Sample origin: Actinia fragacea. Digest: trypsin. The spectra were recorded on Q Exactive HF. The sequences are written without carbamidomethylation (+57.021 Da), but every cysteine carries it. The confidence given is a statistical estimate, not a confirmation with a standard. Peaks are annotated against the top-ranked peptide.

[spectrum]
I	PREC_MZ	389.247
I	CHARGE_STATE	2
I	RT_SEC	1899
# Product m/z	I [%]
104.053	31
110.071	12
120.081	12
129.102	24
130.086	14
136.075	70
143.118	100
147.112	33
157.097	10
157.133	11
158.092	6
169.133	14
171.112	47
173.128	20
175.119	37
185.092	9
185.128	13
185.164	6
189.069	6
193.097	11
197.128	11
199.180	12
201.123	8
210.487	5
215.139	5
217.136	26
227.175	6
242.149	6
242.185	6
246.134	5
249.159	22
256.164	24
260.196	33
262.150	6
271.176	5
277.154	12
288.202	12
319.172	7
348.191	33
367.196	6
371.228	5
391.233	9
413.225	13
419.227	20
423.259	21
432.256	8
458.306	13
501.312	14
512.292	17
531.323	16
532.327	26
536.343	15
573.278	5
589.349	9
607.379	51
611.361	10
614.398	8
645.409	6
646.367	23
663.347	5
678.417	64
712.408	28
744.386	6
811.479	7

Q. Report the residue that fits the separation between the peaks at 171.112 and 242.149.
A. The gap comes to 71.037. The residue that fits is alanine (A), residue mass 71.037.

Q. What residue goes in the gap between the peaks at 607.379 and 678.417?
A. The gap amounts to 71.038; the matching residue is alanine (A) at residue mass 71.037.

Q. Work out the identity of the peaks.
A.
129.10	y1-H2O
130.09	y1-NH3
136.08	Y immonium
143.12	a2
147.11	y1
171.11	b2
242.15	b3
242.19	y2-H2O
256.16	internal AAL
260.20	y2
348.19	internal ALY
419.23	internal AALY
423.26	y3
536.34	y4
607.38	y5
678.42	y6

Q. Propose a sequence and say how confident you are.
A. VAALYIK - 99%
Probable co-eluting peptide: GLSPVTVVTHR/3 at m/z 389.23, with y1 175.12, y3 413.23, y4 512.29, y5 611.36, y6 712.41, y7 811.48